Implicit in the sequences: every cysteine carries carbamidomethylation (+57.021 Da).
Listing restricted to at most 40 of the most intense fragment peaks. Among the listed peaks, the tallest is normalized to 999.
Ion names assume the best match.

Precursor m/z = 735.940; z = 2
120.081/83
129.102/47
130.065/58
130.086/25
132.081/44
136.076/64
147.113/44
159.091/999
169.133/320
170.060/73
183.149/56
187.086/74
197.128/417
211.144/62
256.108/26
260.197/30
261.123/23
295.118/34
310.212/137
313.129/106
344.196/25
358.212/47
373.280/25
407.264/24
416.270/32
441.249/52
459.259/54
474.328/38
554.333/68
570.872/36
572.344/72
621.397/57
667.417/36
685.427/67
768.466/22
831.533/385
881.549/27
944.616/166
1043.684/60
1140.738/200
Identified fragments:
| m/z | ion |
|---|---|
| 120.081 | immonium F |
| 129.102 | y1-H2O |
| 130.086 | y1-NH3 |
| 147.113 | y1 |
| 159.091 | immonium W |
| 169.133 | int(PV-CO) |
| 183.149 | int(LP-CO) |
| 197.128 | int(PV) |
| 211.144 | int(LP) |
| 260.197 | y2 |
| 310.212 | int(PVL) |
| 313.129 | b3-H2O |
| 358.212 | int(PIF) |
| 373.280 | y3 |
| 407.264 | y7-H2O^2 |
| 416.270 | y7^2 |
| 459.259 | int(PIFT) |
| 474.328 | y4 |
| 570.872 | y10^2 |
| 572.344 | int(PIFTL) |
| 621.397 | y5 |
| 667.417 | int(PVLPIF) |
| 685.427 | int(PIFTLL) |
| 831.533 | y7 |
| 944.616 | y8 |
| 1043.684 | y9 |
| 1140.738 | y10 |
Putative peptide: GSWPVLPIFTLLK
Conf.: almost certain, 99%
Other candidates: none
Calculated mass: 1469.8646 Da | Share of listed intensity explained: 86% | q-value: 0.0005 | Protein match: Phosphoribosylformylglycinamidine cyclo-ligase (purM, A3DEV1) | Species: Acetivibrio thermocellus

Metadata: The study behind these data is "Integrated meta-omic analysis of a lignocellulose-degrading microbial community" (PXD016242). The sample: organism: SEM1b microbial consortium (Ruminiclostridium thermocellum, Coprothermobacter proteolyticus, Methanothermobacter thermautotrophicus and others); material: cells from culture; medium: spruce cellulose medium; time: 13 h. The peptides result from digestion with trypsin. The spectra come from Q Exactive, and fragmentation was by HCD.